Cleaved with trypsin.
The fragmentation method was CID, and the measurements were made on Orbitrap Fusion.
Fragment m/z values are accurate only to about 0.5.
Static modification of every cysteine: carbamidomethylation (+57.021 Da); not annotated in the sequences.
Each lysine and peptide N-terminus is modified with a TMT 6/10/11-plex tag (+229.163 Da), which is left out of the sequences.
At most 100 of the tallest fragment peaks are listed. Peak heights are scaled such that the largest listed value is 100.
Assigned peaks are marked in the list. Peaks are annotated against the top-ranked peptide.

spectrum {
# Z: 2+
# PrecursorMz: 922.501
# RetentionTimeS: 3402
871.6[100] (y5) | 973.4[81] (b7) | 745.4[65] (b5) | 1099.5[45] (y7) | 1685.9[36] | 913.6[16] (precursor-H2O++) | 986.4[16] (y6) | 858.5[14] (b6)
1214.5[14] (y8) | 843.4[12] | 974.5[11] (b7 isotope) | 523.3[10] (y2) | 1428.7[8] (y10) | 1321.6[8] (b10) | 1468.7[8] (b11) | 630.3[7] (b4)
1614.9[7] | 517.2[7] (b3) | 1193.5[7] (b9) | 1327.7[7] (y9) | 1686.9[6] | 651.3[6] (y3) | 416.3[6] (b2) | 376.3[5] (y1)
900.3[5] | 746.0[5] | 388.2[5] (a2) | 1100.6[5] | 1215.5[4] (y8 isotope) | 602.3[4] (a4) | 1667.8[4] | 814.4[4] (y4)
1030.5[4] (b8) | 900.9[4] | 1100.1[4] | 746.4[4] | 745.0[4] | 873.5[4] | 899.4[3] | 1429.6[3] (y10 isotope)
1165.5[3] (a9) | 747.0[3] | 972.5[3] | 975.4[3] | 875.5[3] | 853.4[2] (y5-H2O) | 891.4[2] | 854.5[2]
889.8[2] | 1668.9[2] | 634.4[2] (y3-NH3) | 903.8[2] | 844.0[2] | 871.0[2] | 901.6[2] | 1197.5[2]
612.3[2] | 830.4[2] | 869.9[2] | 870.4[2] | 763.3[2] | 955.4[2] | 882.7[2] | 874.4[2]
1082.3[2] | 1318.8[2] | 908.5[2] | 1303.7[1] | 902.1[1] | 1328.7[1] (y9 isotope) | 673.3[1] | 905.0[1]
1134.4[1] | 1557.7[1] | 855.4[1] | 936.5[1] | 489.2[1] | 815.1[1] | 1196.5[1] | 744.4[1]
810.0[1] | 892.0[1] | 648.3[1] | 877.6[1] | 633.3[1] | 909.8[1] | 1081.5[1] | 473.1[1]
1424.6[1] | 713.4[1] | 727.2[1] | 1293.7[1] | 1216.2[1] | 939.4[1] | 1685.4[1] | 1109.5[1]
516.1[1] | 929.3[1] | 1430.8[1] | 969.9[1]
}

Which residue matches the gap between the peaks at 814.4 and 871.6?
The observed gap, 57.2, agrees with the residue mass of glycine (G), 57.0.

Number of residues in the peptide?
Its length is 12 residues.

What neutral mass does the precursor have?
That works out to 1842.987 Da: (m/z − 1.00728) × 2.

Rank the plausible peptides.
GETIDIDGYQFK
Match probability: 99%

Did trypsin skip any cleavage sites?
None present.

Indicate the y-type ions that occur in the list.
y1, y2, y3, y4, y5, y6, y7, y8, y9 and y10.

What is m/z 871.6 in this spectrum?
The ion y5 accounts for m/z 871.6: the last 5 residues (GYQFK), charge 1+.

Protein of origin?
Magnesium and cobalt efflux protein CorC (corC, P0AE80), residues 254 to 265.